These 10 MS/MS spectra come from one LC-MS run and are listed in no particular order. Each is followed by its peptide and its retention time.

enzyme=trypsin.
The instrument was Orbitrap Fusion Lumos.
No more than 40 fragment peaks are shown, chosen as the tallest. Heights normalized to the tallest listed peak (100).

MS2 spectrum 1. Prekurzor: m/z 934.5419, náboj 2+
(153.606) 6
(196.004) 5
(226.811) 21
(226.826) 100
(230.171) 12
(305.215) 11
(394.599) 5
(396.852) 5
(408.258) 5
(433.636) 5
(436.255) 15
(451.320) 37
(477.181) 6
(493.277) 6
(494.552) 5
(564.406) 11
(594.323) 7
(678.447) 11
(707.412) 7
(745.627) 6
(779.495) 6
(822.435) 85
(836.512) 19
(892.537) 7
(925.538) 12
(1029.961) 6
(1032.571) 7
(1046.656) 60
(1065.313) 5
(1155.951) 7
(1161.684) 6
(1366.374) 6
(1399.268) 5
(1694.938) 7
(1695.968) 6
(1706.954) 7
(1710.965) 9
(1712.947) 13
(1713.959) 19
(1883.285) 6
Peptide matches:
1. (+304.21)-MGTLDPLGTNIK(+304.21) (almost certain, 99%)
Fragment annotation:
(153.606) 6 ?
(196.004) 5 ?
(226.811) 21 ?
(226.826) 100 ?
(230.171) 12 ?
(305.215) 11 intact tag
(394.599) 5 ?
(396.852) 5 ?
(408.258) 5 a1
(433.636) 5 ?
(436.255) 15 b1
(451.320) 37 y1
(477.181) 6 ?
(493.277) 6 b2
(494.552) 5 ?
(564.406) 11 y2
(594.323) 7 b3
(678.447) 11 y3
(707.412) 7 b4
(745.627) 6 ?
(779.495) 6 y4
(822.435) 85 b5
(836.512) 19 y5
(892.537) 7 ?
(925.538) 12 p-18^2
(1029.961) 6 ?
(1032.571) 7 b7
(1046.656) 60 y7
(1065.313) 5 ?
(1155.951) 7 ?
(1161.684) 6 y8
(1366.374) 6 ?
(1399.268) 5 ?
(1694.938) 7 ?
(1695.968) 6 ?
(1706.954) 7 ?
(1710.965) 9 ?
(1712.947) 13 ?
(1713.959) 19 ?
(1883.285) 6 ?
Elution time: 78.0 minutes

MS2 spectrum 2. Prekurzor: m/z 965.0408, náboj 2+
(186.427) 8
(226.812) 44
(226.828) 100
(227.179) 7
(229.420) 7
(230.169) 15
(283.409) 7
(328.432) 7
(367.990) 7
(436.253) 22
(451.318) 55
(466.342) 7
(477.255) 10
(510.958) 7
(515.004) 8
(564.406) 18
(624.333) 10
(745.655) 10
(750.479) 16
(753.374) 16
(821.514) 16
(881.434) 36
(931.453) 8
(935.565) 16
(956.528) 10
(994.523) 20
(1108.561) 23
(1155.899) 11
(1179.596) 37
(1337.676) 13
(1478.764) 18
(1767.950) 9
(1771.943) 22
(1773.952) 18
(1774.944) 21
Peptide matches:
1. (+304.21)-MSTEQLNAWIK(+304.21) (almost certain, 99%)
Fragment annotation:
(186.427) 8 ?
(226.812) 44 ?
(226.828) 100 ?
(227.179) 7 ?
(229.420) 7 ?
(230.169) 15 ?
(283.409) 7 ?
(328.432) 7 ?
(367.990) 7 ?
(436.253) 22 b1
(451.318) 55 y1
(466.342) 7 ?
(477.255) 10 ?
(510.958) 7 ?
(515.004) 8 ?
(564.406) 18 y2
(624.333) 10 b3
(745.655) 10 ?
(750.479) 16 y3
(753.374) 16 b4
(821.514) 16 y4
(881.434) 36 b5
(931.453) 8 ?
(935.565) 16 y5
(956.528) 10 p-17^2
(994.523) 20 b6
(1108.561) 23 b7
(1155.899) 11 ?
(1179.596) 37 b8
(1337.676) 13 ?
(1478.764) 18 b10
(1767.950) 9 ?
(1771.943) 22 ?
(1773.952) 18 ?
(1774.944) 21 ?
Elution time: 79.7 minutes

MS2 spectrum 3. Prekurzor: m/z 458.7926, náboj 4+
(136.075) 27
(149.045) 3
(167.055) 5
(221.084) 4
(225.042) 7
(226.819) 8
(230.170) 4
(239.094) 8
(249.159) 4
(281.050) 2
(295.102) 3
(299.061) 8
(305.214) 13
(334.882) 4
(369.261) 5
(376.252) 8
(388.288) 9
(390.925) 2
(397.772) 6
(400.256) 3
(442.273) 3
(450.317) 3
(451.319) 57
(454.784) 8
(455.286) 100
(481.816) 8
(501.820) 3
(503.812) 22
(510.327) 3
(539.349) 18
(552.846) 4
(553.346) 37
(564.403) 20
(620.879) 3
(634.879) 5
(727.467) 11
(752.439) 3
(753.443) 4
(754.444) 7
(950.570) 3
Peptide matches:
1. (+304.21)-K(+304.21)GDPVYLK(+304.21) (almost certain, 99%)
Fragment annotation:
(136.075) 27 imm(Y)
(149.045) 3 ?
(167.055) 5 ?
(221.084) 4 ?
(225.042) 7 ?
(226.819) 8 ?
(230.170) 4 ?
(239.094) 8 ?
(249.159) 4 ?
(281.050) 2 ?
(295.102) 3 ?
(299.061) 8 ?
(305.214) 13 intact tag
(334.882) 4 ?
(369.261) 5 b1^2
(376.252) 8 ?
(388.288) 9 ?
(390.925) 2 ?
(397.772) 6 b2^2
(400.256) 3 ?
(442.273) 3 ?
(450.317) 3 ?
(451.319) 57 y1
(454.784) 8 ?
(455.286) 100 b3^2
(481.816) 8 ?
(501.820) 3 ?
(503.812) 22 b4^2
(510.327) 3 ?
(539.349) 18 ?
(552.846) 4 ?
(553.346) 37 b5^2
(564.403) 20 y2
(620.879) 3 ?
(634.879) 5 b6^2
(727.467) 11 y3
(752.439) 3 ?
(753.443) 4 ?
(754.444) 7 ?
(950.570) 3 ?
Elution time: 56.8 minutes

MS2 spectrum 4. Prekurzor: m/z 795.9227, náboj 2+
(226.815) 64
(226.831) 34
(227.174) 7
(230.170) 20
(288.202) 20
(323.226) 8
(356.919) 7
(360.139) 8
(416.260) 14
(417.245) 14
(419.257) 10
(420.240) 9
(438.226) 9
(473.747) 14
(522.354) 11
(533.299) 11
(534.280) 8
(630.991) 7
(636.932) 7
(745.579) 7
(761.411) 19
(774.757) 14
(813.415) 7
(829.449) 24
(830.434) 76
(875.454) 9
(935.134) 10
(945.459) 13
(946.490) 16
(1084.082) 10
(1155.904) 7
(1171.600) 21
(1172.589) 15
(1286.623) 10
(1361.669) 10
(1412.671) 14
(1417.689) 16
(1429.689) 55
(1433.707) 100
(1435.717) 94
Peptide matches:
1. (+304.21)-NNLDNAVEELR (almost certain, 99%)
Fragment annotation:
(226.815) 64 ?
(226.831) 34 ?
(227.174) 7 ?
(230.170) 20 ?
(288.202) 20 y2
(323.226) 8 ?
(356.919) 7 ?
(360.139) 8 ?
(416.260) 14 ?
(417.245) 14 y3
(419.257) 10 b1
(420.240) 9 ?
(438.226) 9 ?
(473.747) 14 ?
(522.354) 11 ?
(533.299) 11 b2
(534.280) 8 ?
(630.991) 7 ?
(636.932) 7 ?
(745.579) 7 ?
(761.411) 19 b4
(774.757) 14 ?
(813.415) 7 y7-17
(829.449) 24 ?
(830.434) 76 y7
(875.454) 9 b5
(935.134) 10 ?
(945.459) 13 y8
(946.490) 16 b6
(1084.082) 10 ?
(1155.904) 7 ?
(1171.600) 21 ?
(1172.589) 15 y10
(1286.623) 10 b9-17
(1361.669) 10 ?
(1412.671) 14 ?
(1417.689) 16 ?
(1429.689) 55 ?
(1433.707) 100 ?
(1435.717) 94 ?
Elution time: 61.2 minutes

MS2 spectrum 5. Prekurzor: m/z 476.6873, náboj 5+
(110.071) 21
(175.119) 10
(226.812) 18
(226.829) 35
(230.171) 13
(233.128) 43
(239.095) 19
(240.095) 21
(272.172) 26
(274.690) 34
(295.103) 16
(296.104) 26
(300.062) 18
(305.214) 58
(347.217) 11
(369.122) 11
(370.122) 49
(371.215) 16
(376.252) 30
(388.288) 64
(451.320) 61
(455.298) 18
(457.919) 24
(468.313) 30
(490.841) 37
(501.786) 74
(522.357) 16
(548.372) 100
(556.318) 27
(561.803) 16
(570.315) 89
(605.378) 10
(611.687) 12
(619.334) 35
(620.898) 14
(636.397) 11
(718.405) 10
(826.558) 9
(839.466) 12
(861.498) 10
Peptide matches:
1. (+304.21)-AQDVQRHPYK(+304.21)PK(+304.21) (almost certain, 99%)
Fragment annotation:
(110.071) 21 imm(H)
(175.119) 10 ?
(226.812) 18 ?
(226.829) 35 ?
(230.171) 13 ?
(233.128) 43 ?
(239.095) 19 ?
(240.095) 21 ?
(272.172) 26 ?
(274.690) 34 y2^2
(295.103) 16 ?
(296.104) 26 ?
(300.062) 18 ?
(305.214) 58 intact tag
(347.217) 11 ?
(369.122) 11 ?
(370.122) 49 ?
(371.215) 16 ?
(376.252) 30 b1
(388.288) 64 ?
(451.320) 61 y1
(455.298) 18 ?
(457.919) 24 ?
(468.313) 30 ?
(490.841) 37 y3^2
(501.786) 74 b6^2
(522.357) 16 ?
(548.372) 100 y2
(556.318) 27 ?
(561.803) 16 b7-17^2
(570.315) 89 b7^2
(605.378) 10 ?
(611.687) 12 ?
(619.334) 35 b3
(620.898) 14 y5^2
(636.397) 11 ?
(718.405) 10 b4
(826.558) 9 ?
(839.466) 12 ?
(861.498) 10 ?
Elution time: 38.0 minutes

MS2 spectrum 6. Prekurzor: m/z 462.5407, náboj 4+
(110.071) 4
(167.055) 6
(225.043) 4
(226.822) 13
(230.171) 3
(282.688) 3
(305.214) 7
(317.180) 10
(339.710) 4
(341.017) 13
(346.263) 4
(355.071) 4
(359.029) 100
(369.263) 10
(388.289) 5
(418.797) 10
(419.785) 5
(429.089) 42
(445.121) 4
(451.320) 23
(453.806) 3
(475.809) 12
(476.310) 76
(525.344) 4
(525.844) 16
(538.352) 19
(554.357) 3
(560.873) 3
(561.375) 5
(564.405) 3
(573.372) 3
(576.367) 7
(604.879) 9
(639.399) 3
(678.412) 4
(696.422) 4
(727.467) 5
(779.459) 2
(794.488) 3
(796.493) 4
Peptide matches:
1. (+304.21)-K(+304.21)VDVTGTSK(+304.21) (almost certain, 99%)
Fragment annotation:
(110.071) 4 ?
(167.055) 6 ?
(225.043) 4 ?
(226.822) 13 ?
(230.171) 3 ?
(282.688) 3 ?
(305.214) 7 intact tag
(317.180) 10 ?
(339.710) 4 y4-18^2
(341.017) 13 ?
(346.263) 4 ?
(355.071) 4 ?
(359.029) 100 ?
(369.263) 10 b1^2
(388.289) 5 ?
(418.797) 10 b2^2
(419.785) 5 ?
(429.089) 42 ?
(445.121) 4 ?
(451.320) 23 y1
(453.806) 3 ?
(475.809) 12 ?
(476.310) 76 b3^2
(525.344) 4 ?
(525.844) 16 b4^2
(538.352) 19 y2
(554.357) 3 ?
(560.873) 3 ?
(561.375) 5 ?
(564.405) 3 ?
(573.372) 3 ?
(576.367) 7 b5^2
(604.879) 9 b6^2
(639.399) 3 y3
(678.412) 4 y4-18
(696.422) 4 y4
(727.467) 5 ?
(779.459) 2 y5-18
(794.488) 3 ?
(796.493) 4 ?
Elution time: 47.1 minutes

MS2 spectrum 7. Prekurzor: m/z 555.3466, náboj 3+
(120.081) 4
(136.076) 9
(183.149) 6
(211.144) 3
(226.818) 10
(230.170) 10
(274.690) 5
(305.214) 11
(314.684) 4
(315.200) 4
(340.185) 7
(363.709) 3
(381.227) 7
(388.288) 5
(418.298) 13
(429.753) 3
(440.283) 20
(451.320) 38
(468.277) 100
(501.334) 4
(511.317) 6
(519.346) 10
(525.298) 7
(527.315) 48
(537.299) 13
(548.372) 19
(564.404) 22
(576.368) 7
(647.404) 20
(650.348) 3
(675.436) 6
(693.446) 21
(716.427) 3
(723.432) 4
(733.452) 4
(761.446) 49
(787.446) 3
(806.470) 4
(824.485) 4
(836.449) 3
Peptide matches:
1. (+304.21)-LTQNPLEIK(+304.21) (almost certain, 99%)
Fragment annotation:
(120.081) 4 ?
(136.076) 9 ?
(183.149) 6 ?
(211.144) 3 ?
(226.818) 10 ?
(230.170) 10 ?
(274.690) 5 ?
(305.214) 11 intact tag
(314.684) 4 ?
(315.200) 4 ?
(340.185) 7 internal PLE
(363.709) 3 ?
(381.227) 7 ?
(388.288) 5 ?
(418.298) 13 b1
(429.753) 3 ?
(440.283) 20 ?
(451.320) 38 y1
(468.277) 100 ?
(501.334) 4 b2-18
(511.317) 6 ?
(519.346) 10 b2
(525.298) 7 ?
(527.315) 48 ?
(537.299) 13 ?
(548.372) 19 ?
(564.404) 22 y2
(576.368) 7 ?
(647.404) 20 b3
(650.348) 3 ?
(675.436) 6 y3-18
(693.446) 21 y3
(716.427) 3 ?
(723.432) 4 ?
(733.452) 4 a4
(761.446) 49 b4
(787.446) 3 ?
(806.470) 4 ?
(824.485) 4 ?
(836.449) 3 ?
Elution time: 72.4 minutes

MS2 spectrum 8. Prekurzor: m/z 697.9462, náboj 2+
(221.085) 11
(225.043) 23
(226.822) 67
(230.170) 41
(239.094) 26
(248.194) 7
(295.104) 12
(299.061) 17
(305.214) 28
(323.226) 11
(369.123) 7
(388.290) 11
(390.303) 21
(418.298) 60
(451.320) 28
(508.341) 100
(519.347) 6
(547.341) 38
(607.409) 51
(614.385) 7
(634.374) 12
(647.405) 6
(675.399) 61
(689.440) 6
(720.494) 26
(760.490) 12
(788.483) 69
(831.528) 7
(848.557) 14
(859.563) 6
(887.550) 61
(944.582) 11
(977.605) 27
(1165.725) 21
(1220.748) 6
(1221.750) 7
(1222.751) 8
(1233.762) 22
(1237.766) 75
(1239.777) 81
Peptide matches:
1. (+304.21)-LEQLVGK(+304.21) (almost certain, 99%)
Fragment annotation:
(221.085) 11 ?
(225.043) 23 ?
(226.822) 67 ?
(230.170) 41 ?
(239.094) 26 ?
(248.194) 7 ?
(295.104) 12 ?
(299.061) 17 ?
(305.214) 28 intact tag
(323.226) 11 ?
(369.123) 7 ?
(388.290) 11 ?
(390.303) 21 a1
(418.298) 60 b1
(451.320) 28 y1
(508.341) 100 y2
(519.347) 6 a2
(547.341) 38 b2
(607.409) 51 y3
(614.385) 7 ?
(634.374) 12 ?
(647.405) 6 a3
(675.399) 61 b3
(689.440) 6 p-17^2
(720.494) 26 y4
(760.490) 12 a4
(788.483) 69 b4
(831.528) 7 y5-17
(848.557) 14 y5
(859.563) 6 ?
(887.550) 61 b5
(944.582) 11 ?
(977.605) 27 ?
(1165.725) 21 ?
(1220.748) 6 ?
(1221.750) 7 ?
(1222.751) 8 ?
(1233.762) 22 ?
(1237.766) 75 ?
(1239.777) 81 ?
Elution time: 70.3 minutes

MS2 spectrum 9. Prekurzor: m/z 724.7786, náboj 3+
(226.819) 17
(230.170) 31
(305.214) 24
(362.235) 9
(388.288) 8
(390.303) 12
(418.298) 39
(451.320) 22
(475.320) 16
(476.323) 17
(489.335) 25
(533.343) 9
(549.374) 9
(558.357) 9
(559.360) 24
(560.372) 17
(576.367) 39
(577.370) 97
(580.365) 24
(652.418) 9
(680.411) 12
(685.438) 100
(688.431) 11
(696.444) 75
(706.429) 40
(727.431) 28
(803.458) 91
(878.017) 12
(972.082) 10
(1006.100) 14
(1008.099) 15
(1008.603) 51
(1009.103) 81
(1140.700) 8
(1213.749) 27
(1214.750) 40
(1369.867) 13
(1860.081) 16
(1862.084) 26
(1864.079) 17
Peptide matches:
1. (+304.21)-LAAQDPLK(+304.21)FEK(+304.21) (almost certain, 99%)
Fragment annotation:
(226.819) 17 ?
(230.170) 31 ?
(305.214) 24 intact tag
(362.235) 9 ?
(388.288) 8 ?
(390.303) 12 a1
(418.298) 39 b1
(451.320) 22 y1
(475.320) 16 ?
(476.323) 17 ?
(489.335) 25 b2
(533.343) 9 ?
(549.374) 9 ?
(558.357) 9 ?
(559.360) 24 ?
(560.372) 17 b3
(576.367) 39 ?
(577.370) 97 ?
(580.365) 24 y2
(652.418) 9 ?
(680.411) 12 ?
(685.438) 100 y6^2
(688.431) 11 b4
(696.444) 75 ?
(706.429) 40 ?
(727.431) 28 y3
(803.458) 91 b5
(878.017) 12 y10^2
(972.082) 10 ?
(1006.100) 14 ?
(1008.099) 15 ?
(1008.603) 51 ?
(1009.103) 81 ?
(1140.700) 8 ?
(1213.749) 27 ?
(1214.750) 40 ?
(1369.867) 13 y6
(1860.081) 16 ?
(1862.084) 26 ?
(1864.079) 17 ?
Elution time: 70.2 minutes

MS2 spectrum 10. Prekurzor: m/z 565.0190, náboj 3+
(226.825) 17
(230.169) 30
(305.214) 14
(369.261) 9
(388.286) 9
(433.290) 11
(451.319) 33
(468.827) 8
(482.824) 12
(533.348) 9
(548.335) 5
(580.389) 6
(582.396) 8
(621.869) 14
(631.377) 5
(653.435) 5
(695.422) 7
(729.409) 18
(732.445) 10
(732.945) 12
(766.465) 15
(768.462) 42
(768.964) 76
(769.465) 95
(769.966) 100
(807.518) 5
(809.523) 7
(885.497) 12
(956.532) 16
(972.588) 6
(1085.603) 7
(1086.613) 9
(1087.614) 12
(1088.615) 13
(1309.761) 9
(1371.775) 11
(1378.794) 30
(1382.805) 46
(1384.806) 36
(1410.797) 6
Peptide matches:
1. (+304.21)-K(+304.21)AGVYDK(+304.21) (almost certain, 99%)
Fragment annotation:
(226.825) 17 ?
(230.169) 30 ?
(305.214) 14 intact tag
(369.261) 9 b1^2
(388.286) 9 ?
(433.290) 11 b3^2
(451.319) 33 y1
(468.827) 8 ?
(482.824) 12 b4^2
(533.348) 9 ?
(548.335) 5 y2-18
(580.389) 6 ?
(582.396) 8 ?
(621.869) 14 b6^2
(631.377) 5 ?
(653.435) 5 ?
(695.422) 7 ?
(729.409) 18 y3
(732.445) 10 ?
(732.945) 12 ?
(766.465) 15 ?
(768.462) 42 ?
(768.964) 76 ?
(769.465) 95 ?
(769.966) 100 ?
(807.518) 5 ?
(809.523) 7 ?
(885.497) 12 y5
(956.532) 16 y6
(972.588) 6 ?
(1085.603) 7 ?
(1086.613) 9 ?
(1087.614) 12 ?
(1088.615) 13 ?
(1309.761) 9 ?
(1371.775) 11 ?
(1378.794) 30 ?
(1382.805) 46 ?
(1384.806) 36 ?
(1410.797) 6 ?
Elution time: 44.9 minutes